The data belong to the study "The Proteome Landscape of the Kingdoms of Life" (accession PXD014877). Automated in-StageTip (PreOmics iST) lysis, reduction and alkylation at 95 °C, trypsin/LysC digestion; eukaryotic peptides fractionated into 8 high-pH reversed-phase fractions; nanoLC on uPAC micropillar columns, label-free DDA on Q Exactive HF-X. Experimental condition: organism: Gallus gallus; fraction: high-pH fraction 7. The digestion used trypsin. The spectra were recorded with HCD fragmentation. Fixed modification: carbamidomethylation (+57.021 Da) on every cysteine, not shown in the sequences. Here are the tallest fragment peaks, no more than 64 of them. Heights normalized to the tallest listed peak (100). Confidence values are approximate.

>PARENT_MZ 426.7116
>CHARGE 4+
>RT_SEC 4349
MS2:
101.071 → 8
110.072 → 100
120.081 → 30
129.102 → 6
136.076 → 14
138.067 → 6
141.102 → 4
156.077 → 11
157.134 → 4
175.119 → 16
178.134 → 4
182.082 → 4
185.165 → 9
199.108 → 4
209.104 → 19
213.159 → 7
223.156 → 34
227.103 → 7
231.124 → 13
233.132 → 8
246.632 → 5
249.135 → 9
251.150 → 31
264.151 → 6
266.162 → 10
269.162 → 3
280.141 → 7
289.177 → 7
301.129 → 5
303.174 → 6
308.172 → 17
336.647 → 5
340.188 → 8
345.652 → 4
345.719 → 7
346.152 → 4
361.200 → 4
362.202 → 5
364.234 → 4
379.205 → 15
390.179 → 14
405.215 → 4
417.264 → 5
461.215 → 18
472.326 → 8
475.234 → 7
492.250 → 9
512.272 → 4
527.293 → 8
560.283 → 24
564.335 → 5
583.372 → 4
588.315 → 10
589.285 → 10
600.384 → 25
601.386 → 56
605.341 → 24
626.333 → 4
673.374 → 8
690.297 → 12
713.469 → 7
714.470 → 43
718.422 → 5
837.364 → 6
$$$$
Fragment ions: 101.071 Q immonium; 110.072 H immonium; 120.081 F immonium; 138.067 b2++; 156.077 y1+; 251.150 y2-H2O+; 269.162 y2+; 301.129 b6-H2O++; 336.647 b7-H2O++; 345.652 b7++; 626.333 y5+; 690.297 b7+; 837.364 b8+
Best match: HHDAGTAFIQTQQLH, possible, 40%